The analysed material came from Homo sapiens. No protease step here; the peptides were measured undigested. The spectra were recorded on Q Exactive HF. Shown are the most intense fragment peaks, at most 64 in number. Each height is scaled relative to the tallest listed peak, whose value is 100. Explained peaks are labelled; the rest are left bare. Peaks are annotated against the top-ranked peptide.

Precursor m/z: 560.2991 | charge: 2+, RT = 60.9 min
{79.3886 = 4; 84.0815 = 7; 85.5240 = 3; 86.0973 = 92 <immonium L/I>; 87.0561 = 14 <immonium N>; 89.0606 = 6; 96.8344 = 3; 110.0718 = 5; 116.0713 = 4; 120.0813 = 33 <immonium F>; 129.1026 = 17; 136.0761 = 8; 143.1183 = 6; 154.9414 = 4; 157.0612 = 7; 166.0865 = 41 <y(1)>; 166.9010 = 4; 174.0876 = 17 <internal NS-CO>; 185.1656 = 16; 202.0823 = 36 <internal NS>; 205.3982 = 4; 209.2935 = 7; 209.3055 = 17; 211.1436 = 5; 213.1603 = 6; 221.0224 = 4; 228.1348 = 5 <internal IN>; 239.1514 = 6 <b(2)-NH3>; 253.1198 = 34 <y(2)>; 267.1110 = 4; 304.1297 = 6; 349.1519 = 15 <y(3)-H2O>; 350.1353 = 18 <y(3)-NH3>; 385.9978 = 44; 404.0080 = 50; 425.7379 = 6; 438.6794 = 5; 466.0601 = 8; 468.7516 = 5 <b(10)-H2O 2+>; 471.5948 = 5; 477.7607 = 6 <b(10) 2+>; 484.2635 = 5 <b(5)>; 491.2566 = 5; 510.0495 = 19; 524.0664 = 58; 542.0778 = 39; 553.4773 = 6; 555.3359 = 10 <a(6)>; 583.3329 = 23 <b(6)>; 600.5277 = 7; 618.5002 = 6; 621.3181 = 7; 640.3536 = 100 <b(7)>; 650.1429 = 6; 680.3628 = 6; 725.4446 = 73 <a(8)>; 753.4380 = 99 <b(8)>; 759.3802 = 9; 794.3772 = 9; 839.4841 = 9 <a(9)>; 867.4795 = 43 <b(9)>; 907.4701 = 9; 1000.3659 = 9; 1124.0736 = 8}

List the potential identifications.
#1 VRGGNVGINSF (0.99)

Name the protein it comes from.
Fatty acid synthase (FASN, P49327), residues 383 to 393.